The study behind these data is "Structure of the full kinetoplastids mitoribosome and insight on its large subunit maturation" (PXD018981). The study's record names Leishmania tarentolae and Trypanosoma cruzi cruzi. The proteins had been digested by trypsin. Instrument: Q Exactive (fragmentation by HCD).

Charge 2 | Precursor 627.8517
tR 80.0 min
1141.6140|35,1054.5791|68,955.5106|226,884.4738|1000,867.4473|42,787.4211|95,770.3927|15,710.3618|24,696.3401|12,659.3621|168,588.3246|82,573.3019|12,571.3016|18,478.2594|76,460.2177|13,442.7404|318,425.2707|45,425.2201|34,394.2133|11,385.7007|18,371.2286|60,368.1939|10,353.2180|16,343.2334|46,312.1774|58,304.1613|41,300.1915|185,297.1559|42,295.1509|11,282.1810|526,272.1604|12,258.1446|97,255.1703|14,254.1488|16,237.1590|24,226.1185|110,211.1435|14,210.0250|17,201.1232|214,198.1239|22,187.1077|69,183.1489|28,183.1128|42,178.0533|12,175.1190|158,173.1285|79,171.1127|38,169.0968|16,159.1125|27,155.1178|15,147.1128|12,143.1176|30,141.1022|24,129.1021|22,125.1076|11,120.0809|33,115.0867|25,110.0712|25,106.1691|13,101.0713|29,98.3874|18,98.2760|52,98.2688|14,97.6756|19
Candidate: LSVAPQAYLHR
Estimated confidence: 0.99
Mods: none
Elemental formula: C57H91N17O15
Theoretical neutral mass: 1253.6881 Da
Precursor mass error: +0.6 ppm
Share of listed intensity explained: 89%
Protein: TRUD domain-containing protein (LtaPh_1112700, A0A640KAZ6)
Location: 239-249
Species: Leishmania tarentolae
Neutral mass: 1253.689 Da
Explained peaks: Q immonium at 101.0713; H immonium at 110.0712; int(AP-CO) at 141.1022; int(VA-CO) at 143.1176; int(SV-CO) at 159.1125; int(AP) at 169.0968; int(VA) at 171.1127; a2 at 173.1285; y1 at 175.1190; b2-H2O at 183.1128; int(SV) at 187.1077; int(PQ-CO) at 198.1239; b2 at 201.1232; int(PQ) at 226.1185; int(SVA) at 258.1446; b3-H2O at 282.1810; y2-NH3 at 295.1509; int(APQ) at 297.1559; b3 at 300.1915; y2 at 312.1774; a4 at 343.2334; b4-H2O at 353.2180; int(APQA) at 368.1939; b4 at 371.2286; y6-NH3++ at 385.7007; y6++ at 394.2133; y7++ at 442.7404; int(PQAY) at 460.2177; y8++ at 478.2594; int(PQAYL) at 573.3019; y4 at 588.3246; y5 at 659.3621; int(PQAYLH) at 710.3618; y6-NH3 at 770.3927; y6 at 787.4211; y7-NH3 at 867.4473; y7 at 884.4738; y8 at 955.5106; y9 at 1054.5791; y10 at 1141.6140